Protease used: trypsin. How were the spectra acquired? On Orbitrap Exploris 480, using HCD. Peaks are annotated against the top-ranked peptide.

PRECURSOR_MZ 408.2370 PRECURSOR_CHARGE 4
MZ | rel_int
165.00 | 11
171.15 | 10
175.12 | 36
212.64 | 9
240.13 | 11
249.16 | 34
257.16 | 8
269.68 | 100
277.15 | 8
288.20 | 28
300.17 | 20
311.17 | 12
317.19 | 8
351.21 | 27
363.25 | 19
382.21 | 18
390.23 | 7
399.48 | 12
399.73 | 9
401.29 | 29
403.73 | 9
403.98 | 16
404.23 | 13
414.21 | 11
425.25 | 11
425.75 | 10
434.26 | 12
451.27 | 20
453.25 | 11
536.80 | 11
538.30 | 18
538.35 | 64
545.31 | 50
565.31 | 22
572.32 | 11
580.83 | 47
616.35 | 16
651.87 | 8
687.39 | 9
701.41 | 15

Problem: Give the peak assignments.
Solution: 175.12 y1+ +R, 288.20 y2+ +L, 451.27 y3+ +Y, 565.31 y4+ +N, 382.21 y6++ +PT, 545.31 y9++ +GRI, 580.83 y10++ +A, 616.35 y11++ +A, 651.87 y12++ +A, 687.39 y13++ +A, 257.16 b2+ +QK, 434.26 b9++, 536.80 y9-NH3++, 572.32 y10-NH3++, 240.13 b2-NH3+, 311.17 b3-NH3+, 453.25 b5-NH3+, 425.25 b9-H2O++, 425.75 b9-NH3++, 403.73 parent-H2O++++, 403.98 parent-NH3++++, 249.16 int(YL-CO), 277.15 int(YL), 404.23 parent-NH3++++ iso1

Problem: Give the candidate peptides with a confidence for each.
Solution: QKAAAAGRIPTNYLR
P(correct): 99%

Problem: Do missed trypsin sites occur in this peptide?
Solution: The peptide has 2, after K2 and R8.

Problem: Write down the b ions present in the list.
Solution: b2 and b9.

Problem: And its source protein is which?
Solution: Polyribonucleotide nucleotidyltransferase 1, mitochondrial (PNPT1, Q8TCS8), residues 104 to 118.